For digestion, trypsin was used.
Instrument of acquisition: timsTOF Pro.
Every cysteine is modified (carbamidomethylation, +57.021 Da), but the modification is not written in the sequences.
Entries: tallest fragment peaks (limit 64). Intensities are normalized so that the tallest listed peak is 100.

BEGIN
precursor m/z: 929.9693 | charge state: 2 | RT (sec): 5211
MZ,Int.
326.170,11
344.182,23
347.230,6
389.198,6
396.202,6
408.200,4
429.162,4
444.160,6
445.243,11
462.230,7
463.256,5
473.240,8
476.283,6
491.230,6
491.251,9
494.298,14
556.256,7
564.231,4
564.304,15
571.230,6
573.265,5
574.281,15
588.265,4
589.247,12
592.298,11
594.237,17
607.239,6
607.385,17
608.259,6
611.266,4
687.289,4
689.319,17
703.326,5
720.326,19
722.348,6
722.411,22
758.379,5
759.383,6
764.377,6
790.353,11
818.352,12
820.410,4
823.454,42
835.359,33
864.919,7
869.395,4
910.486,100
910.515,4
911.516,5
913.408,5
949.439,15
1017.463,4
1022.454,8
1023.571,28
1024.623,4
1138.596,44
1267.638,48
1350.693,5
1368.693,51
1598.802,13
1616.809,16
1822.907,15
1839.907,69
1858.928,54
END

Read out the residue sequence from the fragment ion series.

Charge 2+ and m/z 929.9693 put the neutral mass of the precursor at 1857.924 Da.

In the y series, reading runs from the C-terminus and begins at water plus a proton (19.018):
y ion 347.230: +328.212 = an unassigned stretch
y ion 494.298: +147.068 = F
y ion 607.385: +113.087 = L/I
y ion 722.411: +115.026 = D
y ion 823.454: +101.043 = T
y ion 910.486: +87.032 = S
y ion 1023.571: +113.085 = L/I
y ion 1138.596: +115.025 = D
y ion 1267.638: +129.042 = E
y ion 1368.693: +101.055 = T
y ion 1616.809: +248.116 = possibly F + T (order not shown)
MH+ - last y ion: 242.12 = possibly E + L/I, or K + N (order not shown)

b ladder as read from the N-terminus, with a proton (1.007) as the base:
b ion 344.182: +343.175 = an unassigned stretch
b ion 491.251: +147.069 = F
b ion 592.298: +101.047 = T
b ion 949.439: +357.141 = an unassigned stretch

From b 344.182, y 1616.809 and the neutral mass: 101.05 = T

These singly charged ions give only part of the sequence: [gap 242.12]TFTEDLSTDLF[gap 328.212]. Each L may be isoleucine.

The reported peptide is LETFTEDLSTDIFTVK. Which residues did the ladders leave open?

LE weighs 242.127, for the gap of 242.12.
TVK weighs 328.211, for the gap of 328.212.
Calculated mass 1857.925 Da; observed 1857.924 Da.

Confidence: almost certain, 99%
Annotated peaks:
mz,ion
326.170,b3-H2O
344.182,b3
347.230,y3
463.256,a4
473.240,b4-H2O
476.283,y4-H2O
491.251,b4
494.298,y4
564.304,a5
574.281,b5-H2O
592.298,b5
607.385,y5
703.326,b6-H2O
722.411,y6
758.379,y13²⁺
818.352,b7-H2O
823.454,y7
864.919,y15-NH3²⁺
910.486,y8
949.439,b8
1023.571,y9
1138.596,y10
1267.638,y11
1350.693,y12-H2O
1368.693,y12
1598.802,y14-H2O
1616.809,y14
1858.928,parent